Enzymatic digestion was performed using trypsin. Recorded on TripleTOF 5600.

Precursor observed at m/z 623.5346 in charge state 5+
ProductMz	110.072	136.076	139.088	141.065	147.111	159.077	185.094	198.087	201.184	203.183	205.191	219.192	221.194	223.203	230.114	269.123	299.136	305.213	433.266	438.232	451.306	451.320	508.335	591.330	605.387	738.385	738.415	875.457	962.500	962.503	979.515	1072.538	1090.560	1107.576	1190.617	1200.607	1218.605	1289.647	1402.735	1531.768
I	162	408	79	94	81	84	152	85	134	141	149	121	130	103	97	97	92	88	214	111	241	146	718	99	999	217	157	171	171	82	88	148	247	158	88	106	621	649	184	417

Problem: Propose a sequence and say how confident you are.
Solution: [+304.2054]-QGTFHSQQALEYGTQLVGGTTPGK[+304.2054] - 99%

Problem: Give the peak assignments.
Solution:
y3	605.387
y2	508.335
b9	1289.647
b8	1218.605
b11	1531.768
immonium Y	136.076
b7	1090.560
b1	433.266
b10	1402.735
b5	875.457
b6	962.500
immonium H	110.072
b4	738.415
b7-H2O	1072.538
y1	451.320
b5^2	438.232
b8-H2O	1200.607
b3	591.330
internal GT-H2O	141.065
a8	1190.617
internal GT	159.077

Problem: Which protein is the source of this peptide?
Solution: Succinate--CoA ligase [ADP/GDP-forming] subunit alpha, mitochondrial (SUCLG1, A0ABI7VZX1), residues 67 to 90.